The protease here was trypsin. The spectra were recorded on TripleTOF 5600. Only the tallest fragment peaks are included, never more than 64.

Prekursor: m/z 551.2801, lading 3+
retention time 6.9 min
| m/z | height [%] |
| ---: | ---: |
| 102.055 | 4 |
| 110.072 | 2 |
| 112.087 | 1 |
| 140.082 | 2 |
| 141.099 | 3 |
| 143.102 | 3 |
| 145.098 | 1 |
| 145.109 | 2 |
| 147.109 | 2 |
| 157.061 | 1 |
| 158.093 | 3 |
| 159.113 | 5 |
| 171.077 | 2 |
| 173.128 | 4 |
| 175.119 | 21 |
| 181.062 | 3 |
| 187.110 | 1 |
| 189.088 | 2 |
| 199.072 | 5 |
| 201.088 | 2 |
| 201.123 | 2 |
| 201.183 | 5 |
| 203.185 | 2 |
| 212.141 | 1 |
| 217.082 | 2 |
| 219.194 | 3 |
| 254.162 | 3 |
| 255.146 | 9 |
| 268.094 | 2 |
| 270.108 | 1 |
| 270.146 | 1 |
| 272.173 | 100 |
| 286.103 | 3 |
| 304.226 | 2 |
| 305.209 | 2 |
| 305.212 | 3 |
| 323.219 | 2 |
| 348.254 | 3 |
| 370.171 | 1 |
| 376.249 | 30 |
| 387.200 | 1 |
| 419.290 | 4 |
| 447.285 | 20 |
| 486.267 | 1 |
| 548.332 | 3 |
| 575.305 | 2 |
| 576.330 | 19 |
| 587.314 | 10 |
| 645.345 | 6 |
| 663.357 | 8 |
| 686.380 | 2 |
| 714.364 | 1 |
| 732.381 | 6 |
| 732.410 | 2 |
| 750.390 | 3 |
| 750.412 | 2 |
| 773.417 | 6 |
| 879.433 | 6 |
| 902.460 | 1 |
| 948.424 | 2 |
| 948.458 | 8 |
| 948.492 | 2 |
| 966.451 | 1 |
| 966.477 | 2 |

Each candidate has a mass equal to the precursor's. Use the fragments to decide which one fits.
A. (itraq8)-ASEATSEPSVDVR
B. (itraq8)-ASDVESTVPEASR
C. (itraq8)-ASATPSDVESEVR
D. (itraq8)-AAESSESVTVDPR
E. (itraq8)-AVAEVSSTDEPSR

Answer: D

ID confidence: confident
Peak labels:
102.055	imm E
112.087	imm R-NH3
158.093	y1-NH3
159.113	internal SV-CO
173.128	internal VT-CO
175.119	y1
187.110	internal SV
189.088	internal ES-CO
199.072	internal ES-H2O
201.088	internal AE
201.123	internal VT
217.082	internal ES
254.162	y2-H2O
255.146	y2-NH3
272.173	y2
305.212	intact tag
348.254	a1
370.171	y3-NH3
376.249	b1
387.200	y3
419.290	a2
447.285	b2
486.267	y4
548.332	a3
576.330	b3
587.314	y5
645.345	b4-H2O
663.357	b4
686.380	y6
732.381	b5-H2O
750.390	b5
773.417	y7
879.433	b6
902.460	y8
948.458	b7-H2O
966.477	b7